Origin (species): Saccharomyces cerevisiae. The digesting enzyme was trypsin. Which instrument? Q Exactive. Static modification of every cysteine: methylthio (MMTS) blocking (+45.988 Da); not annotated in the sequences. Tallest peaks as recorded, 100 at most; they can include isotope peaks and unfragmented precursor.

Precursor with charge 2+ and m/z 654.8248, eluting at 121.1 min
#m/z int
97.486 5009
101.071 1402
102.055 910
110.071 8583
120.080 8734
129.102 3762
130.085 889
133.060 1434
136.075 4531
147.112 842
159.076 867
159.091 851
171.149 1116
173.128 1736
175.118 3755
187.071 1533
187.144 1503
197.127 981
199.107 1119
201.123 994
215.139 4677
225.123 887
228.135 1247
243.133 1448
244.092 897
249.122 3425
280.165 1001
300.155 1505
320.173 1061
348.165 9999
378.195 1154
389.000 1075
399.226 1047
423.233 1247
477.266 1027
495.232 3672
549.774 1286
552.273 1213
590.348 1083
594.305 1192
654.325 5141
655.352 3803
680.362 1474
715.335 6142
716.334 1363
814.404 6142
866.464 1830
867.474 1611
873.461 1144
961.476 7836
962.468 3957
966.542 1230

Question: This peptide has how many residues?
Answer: Number of residues: 10.

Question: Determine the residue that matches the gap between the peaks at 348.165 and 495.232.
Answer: Gap: 147.067 | Match: phenylalanine (F) | Residue mass: 147.068

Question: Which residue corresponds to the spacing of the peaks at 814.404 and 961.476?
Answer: The gap equals 147.072 and corresponds to phenylalanine (F), which has a residue mass of 147.068.

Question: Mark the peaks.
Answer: 175.12 = y1, 423.23 = y3, 552.27 = y4, 715.34 = y5, 814.40 = y6, 961.48 = y7, 549.77 = y8^2+, 348.17 = b3, 495.23 = b4, 594.31 = b5, 320.17 = a3, 249.12 = TF internal, 101.07 = immonium Q, 102.06 = immonium E, 110.07 = immonium H, 120.08 = immonium F, 136.08 = immonium Y, 716.33 = y5 M+1

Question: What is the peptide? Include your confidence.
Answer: [Gln->pyro-Glu]-QVHFVYETFR
Estimated confidence: 99%

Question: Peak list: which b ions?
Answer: b3, b4 and b5.

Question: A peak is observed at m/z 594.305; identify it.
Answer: The peak at m/z 594.305 belongs to b5, i.e. the first 5 residues (QVHFV), charge 1+.

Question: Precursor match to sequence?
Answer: Compared with the calculated m/z (654.8222), the error amounts to +4.0 ppm.

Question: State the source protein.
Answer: ATP-dependent RNA helicase HCA4 (HCA4, P20448), residues 303 to 312.